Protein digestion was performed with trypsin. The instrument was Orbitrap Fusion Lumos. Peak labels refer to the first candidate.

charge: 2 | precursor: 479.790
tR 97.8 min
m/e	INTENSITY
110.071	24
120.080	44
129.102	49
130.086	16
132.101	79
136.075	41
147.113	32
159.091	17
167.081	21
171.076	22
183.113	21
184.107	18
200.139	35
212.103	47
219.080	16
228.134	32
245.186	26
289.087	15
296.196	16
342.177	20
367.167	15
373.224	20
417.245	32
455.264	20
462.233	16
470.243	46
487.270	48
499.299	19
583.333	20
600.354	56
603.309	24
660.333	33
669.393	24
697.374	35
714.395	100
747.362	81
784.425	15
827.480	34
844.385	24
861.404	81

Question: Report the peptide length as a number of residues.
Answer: It contains 8 residues.

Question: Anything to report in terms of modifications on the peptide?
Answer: No.

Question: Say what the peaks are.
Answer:
mz,ion
132.101,y1
245.186,y2
373.224,b3
487.270,b4
600.354,b5
714.395,b6
827.480,b7
470.243,b4-NH3
697.374,b6-NH3
342.177,NIN internal
455.264,ININ internal

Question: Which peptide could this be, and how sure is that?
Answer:
1) KMININIL	near certain, 99%

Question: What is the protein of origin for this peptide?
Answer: Very-long-chain 3-oxoacyl-CoA reductase (HSD17B12, Q53GQ0), residues 156 to 163.